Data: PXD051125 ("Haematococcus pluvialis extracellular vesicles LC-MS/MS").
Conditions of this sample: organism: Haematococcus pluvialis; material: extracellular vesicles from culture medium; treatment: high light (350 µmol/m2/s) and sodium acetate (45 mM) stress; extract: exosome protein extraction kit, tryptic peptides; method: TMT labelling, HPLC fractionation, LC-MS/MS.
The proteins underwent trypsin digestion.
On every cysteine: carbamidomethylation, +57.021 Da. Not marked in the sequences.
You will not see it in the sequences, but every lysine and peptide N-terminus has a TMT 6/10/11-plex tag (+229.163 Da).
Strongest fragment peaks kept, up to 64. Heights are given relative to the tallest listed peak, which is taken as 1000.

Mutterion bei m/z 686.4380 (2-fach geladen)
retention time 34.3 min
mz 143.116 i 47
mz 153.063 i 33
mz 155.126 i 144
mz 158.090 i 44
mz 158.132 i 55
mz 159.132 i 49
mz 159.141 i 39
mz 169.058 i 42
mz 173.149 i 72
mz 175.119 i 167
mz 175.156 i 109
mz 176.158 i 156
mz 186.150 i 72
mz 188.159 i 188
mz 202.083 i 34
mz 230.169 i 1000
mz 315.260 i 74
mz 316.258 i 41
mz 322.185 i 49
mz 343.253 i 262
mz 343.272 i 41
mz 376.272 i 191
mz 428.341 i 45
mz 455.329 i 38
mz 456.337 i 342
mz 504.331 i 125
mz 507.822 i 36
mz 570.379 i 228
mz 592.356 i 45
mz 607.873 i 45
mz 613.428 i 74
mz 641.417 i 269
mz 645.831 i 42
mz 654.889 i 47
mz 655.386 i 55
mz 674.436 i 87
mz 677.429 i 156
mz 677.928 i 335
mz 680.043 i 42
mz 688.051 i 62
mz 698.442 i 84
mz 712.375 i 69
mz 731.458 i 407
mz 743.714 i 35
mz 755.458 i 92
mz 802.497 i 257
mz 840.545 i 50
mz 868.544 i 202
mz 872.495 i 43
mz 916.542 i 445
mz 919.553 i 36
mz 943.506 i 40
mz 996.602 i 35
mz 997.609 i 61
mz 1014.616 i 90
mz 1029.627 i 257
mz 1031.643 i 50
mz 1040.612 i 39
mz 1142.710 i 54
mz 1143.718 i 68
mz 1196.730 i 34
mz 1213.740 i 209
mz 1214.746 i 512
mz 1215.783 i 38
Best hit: LINAGGLQK [secure]
Mods: only the fixed ones
Chemical formula: C56[13C]8H112N14[15N]2O16
Precursor error: -2.7 ppm
Backbone bonds with an ion: 8 of 8
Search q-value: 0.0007
Observed mass: 1370.861 Da
Order not fixed by the main ion series: none
Marked peaks: 230.169 [cleaved tag], 315.260 [a1], 343.253 [b1], 376.272 [y1], 428.341 [a2], 456.337 [b2], 504.331 [y2], 570.379 [b3], 641.417 [b4], 674.436 [y4], 677.429 [p-H2O²⁺], 677.928 [p-NH3²⁺], 698.442 [b5], 731.458 [y5], 755.458 [b6], 802.497 [y6], 840.545 [a7], 868.544 [b7], 916.542 [y7], 996.602 [b8], 1029.627 [y8]